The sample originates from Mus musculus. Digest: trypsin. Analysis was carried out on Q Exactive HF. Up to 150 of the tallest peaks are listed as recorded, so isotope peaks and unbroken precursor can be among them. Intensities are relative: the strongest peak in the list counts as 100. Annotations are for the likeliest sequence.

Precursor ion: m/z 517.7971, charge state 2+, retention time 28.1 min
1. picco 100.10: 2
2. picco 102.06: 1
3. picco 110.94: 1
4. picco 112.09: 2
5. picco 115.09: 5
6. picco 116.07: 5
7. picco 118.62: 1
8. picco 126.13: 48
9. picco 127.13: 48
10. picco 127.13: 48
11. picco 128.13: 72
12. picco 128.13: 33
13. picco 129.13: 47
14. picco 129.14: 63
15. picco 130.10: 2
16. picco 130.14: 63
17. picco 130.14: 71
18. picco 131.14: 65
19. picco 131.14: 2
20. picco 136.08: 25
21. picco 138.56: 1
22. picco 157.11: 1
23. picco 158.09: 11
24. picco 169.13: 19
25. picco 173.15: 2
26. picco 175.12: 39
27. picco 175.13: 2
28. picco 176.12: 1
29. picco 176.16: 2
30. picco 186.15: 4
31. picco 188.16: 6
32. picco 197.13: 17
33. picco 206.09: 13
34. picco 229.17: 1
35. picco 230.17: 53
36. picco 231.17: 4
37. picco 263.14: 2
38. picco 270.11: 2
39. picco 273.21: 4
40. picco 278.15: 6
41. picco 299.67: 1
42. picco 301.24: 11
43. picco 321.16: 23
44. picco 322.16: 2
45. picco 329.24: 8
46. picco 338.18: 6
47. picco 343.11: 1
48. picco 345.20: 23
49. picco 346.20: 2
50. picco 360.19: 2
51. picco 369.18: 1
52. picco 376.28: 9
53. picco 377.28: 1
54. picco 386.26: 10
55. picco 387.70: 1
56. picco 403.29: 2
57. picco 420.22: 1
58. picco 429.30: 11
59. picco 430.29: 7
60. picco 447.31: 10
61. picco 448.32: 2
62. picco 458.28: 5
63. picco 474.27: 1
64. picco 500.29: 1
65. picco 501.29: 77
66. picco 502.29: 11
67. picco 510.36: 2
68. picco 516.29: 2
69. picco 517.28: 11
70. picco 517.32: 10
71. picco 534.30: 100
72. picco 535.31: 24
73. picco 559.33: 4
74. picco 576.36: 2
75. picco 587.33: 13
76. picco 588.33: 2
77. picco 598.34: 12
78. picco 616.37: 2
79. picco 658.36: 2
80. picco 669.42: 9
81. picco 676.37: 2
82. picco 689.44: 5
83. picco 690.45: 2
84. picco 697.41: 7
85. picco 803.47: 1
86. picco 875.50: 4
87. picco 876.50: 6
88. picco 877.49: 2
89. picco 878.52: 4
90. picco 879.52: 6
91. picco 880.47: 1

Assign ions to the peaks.
- 112.09: imm. R-NH3
- 126.13: reporter
- 127.13: reporter
- 127.13: reporter
- 128.13: reporter
- 128.13: reporter
- 129.13: reporter
- 129.14: reporter
- 130.14: reporter
- 130.14: reporter
- 131.14: reporter
- 131.14: reporter
- 136.08: imm. Y
- 157.11: y1-H2O+
- 158.09: y1-NH3+
- 169.13: internal PV-CO
- 175.12: y1+
- 176.12: y1+ isotope
- 197.13: internal PV
- 230.17: intact tag
- 231.17: intact tag isotope
- 263.14: internal VY
- 270.11: internal GDP
- 301.24: a1+
- 321.16: y2-NH3+
- 322.16: y2-NH3+ isotope
- 329.24: b1+
- 338.18: y2+
- 360.19: internal PVY
- 369.18: internal GDPV
- 386.26: b2+
- 420.22: y3-NH3+
- 501.29: b3+
- 502.29: b3+ isotope
- 516.29: y4-H2O+
- 534.30: y4+
- 535.31: y4+ isotope
- 598.34: b4+
- 669.42: a5+
- 697.41: b5+

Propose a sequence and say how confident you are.
[TMT6plex]-VGDPVYR
Certainty: 99%